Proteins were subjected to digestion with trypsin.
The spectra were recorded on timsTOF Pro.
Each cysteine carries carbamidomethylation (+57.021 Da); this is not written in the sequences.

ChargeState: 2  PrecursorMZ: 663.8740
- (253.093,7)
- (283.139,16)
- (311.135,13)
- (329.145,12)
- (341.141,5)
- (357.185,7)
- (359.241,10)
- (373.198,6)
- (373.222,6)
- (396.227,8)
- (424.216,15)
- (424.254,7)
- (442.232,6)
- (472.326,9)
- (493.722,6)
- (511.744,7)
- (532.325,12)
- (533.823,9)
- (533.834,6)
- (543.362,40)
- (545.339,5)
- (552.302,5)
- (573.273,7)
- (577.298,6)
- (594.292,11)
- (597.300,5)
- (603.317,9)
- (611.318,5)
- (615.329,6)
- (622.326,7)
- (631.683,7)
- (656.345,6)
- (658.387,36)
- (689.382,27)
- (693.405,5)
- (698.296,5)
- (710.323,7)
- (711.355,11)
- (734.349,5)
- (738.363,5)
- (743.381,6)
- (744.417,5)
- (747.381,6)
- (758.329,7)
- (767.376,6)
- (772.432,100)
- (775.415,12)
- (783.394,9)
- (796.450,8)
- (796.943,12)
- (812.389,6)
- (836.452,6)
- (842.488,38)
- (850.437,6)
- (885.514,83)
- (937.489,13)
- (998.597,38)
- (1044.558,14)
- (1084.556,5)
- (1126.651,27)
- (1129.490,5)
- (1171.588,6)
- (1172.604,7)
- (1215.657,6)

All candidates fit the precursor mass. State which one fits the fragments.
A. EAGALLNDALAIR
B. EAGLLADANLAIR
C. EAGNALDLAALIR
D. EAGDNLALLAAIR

The answer is EAGALLNDALAIR, option A.

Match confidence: high
Explained peaks: [(311.135, "b_4-H2O"), (329.145, "b_4"), (359.241, "y_3"), (424.216, "b_5-H2O"), (442.232, "b_5"), (472.326, "y_4"), (543.362, "y_5"), (658.387, "y_6"), (772.432, "y_7"), (885.514, "y_8"), (998.597, "y_9"), (1126.651, "y_11")]